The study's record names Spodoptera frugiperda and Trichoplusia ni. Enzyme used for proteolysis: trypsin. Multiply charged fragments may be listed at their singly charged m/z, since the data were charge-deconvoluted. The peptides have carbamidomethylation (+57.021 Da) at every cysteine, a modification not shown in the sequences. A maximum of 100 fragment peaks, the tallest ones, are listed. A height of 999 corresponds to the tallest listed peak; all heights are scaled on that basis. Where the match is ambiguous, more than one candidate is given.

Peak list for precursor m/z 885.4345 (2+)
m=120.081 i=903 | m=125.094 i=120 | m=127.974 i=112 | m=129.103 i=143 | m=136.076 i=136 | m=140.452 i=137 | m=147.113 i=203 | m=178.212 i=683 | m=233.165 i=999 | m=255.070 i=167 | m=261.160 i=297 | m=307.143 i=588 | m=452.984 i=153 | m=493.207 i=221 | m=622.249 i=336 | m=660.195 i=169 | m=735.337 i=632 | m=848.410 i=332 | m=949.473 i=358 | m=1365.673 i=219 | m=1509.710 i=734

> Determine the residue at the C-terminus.
The residue is lysine (K).

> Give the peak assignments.
y1 +K 147.113 | y2 +C 307.143 | y4 +AD 493.207 | y5 +E 622.249 | y6 +L 735.337 | y7 +L 848.410 | y8 +T 949.473 | y12 1365.673 | y14 +GS 1509.710 | b2 +FL 261.160 | y1-H2O 129.103 | a2 233.165 | imm(F) 120.081

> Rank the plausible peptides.
FLGSSTDLTLLEADCK, probability 99%

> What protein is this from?
28S ribosomal protein S28, mitochondrial (LOC118273992, A0A9R0ENQ2, Spodoptera frugiperda), residues 148 to 163 (other genes whose proteins hold it: 2).

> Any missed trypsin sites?
Missed sites: 0.